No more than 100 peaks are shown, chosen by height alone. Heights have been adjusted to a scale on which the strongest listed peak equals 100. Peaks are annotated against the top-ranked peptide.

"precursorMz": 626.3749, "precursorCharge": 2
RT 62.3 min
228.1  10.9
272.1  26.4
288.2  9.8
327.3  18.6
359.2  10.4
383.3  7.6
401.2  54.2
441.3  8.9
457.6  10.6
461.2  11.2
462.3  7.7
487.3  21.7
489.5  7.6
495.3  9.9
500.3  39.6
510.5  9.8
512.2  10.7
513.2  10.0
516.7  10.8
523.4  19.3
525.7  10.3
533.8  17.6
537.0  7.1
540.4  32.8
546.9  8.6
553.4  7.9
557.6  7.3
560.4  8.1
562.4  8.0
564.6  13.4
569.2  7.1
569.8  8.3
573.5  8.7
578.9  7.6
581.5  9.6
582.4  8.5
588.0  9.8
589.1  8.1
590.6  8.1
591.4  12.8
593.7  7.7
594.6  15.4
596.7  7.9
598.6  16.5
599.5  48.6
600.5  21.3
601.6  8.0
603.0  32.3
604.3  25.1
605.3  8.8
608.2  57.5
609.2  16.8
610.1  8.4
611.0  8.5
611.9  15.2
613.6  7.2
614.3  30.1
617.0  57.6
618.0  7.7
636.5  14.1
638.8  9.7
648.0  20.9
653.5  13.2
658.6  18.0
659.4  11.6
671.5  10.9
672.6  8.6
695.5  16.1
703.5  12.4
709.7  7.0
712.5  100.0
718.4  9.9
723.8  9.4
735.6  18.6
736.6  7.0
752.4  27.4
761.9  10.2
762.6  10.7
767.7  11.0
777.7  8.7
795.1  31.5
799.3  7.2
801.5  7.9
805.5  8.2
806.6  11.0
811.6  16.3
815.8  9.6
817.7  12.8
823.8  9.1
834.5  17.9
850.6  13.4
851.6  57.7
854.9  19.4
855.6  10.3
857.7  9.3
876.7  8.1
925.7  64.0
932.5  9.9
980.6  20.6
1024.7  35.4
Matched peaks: y2 +PR (272.1), y3 +E (401.2), y4 +V (500.3), y5 +V (599.5), y6 +L (712.5), y7 +V (811.6), y8 +N (925.7), y9 +V (1024.7), b2 +NL (228.1), b3 +V (327.3), b4 +N (441.3), b5 +V (540.4), b6 +L (653.5), b7 +V (752.4), b8 +V (851.6), b9 +E (980.6), y3-H2O (383.3), y6-NH3 (695.5), precursor-H2O²⁺ (617.0), y5+i (600.5)
Proposed sequence: NLVNVLVVEPR (confidence 99%)
Matched intensity: 41%
Bond coverage: 8 of 10
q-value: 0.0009
Precursor neutral mass: 1250.735 Da

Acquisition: Sample details: organism: groundwater microbial community; material: filtered groundwater biomass; setting: high-CO2 cold-water geyser groundwater; extract: SDS protein extract, in-gel tryptic digest. The enzyme used for digestion was trypsin. The peptide ions were fragmented by CID; the mass spectrometer was LTQ Orbitrap Elite. Fragment tolerance: 0.5 m/z.